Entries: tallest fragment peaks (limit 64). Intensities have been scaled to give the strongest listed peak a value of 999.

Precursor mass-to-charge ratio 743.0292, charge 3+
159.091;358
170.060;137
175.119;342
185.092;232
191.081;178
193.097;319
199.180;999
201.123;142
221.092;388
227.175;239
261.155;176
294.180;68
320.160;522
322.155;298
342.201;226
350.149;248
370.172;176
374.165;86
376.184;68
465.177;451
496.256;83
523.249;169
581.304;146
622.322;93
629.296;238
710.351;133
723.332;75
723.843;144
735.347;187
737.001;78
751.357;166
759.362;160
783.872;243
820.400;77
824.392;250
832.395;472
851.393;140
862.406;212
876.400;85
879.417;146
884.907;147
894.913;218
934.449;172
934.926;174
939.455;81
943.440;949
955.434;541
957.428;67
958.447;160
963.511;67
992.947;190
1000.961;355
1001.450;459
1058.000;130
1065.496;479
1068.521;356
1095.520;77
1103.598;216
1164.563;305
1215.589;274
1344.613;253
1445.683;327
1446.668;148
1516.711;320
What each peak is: y1 = 175.119; y4 = 581.304; y5 = 710.351; y6 = 824.392; y7 = 955.434; y8 = 1068.521; y9 = 1215.589; y10 = 1344.613; y11 = 1445.683; y11++ = 723.332; y12 = 1516.711; y14++ = 851.393; y15++ = 894.913; y16++ = 943.440; y16+++ = 629.296; y17++ = 1000.961; b2 = 227.175; b3 = 342.201; y16-H2O++ = 934.449; y16-NH3++ = 934.926; a2 = 199.180; internal PS = 185.092; internal PSGQ = 370.172
Best hit: IIDPSGQATEFIMNEYKDR, 99%
PTMs: none
Elemental formula: C97H151N25O33S
Share of listed intensity explained: 46%
Bonds covered: 14 of 18
Protein: Cytoplasmic dynein 1 heavy chain 1 (DYNC1H1, Q14204)
Residues: 3589-3607
Species: Homo sapiens
Measured neutral mass: 2226.066 Da

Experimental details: The sample derives from Homo sapiens. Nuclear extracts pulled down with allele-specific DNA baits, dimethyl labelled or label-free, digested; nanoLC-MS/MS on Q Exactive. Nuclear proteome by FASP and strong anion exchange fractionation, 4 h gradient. Experimental condition: strain: LoVo. Precursors were fragmented using HCD.